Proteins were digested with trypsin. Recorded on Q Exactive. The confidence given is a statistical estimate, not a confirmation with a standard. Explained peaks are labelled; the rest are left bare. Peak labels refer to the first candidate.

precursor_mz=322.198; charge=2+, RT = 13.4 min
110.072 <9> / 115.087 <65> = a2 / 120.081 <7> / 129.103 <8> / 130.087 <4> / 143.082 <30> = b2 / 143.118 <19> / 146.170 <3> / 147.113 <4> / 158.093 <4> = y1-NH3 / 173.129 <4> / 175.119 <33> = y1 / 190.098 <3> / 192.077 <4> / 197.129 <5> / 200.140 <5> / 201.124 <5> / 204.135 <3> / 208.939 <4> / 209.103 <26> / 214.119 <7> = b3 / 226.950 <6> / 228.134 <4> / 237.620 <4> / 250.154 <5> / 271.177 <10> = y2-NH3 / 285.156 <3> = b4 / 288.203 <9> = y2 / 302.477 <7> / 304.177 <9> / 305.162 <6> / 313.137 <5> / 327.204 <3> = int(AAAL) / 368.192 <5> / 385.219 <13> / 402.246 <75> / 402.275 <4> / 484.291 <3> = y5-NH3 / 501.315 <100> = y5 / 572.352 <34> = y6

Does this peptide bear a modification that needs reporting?
No modifications to list.

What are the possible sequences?
AAAAALR - 99%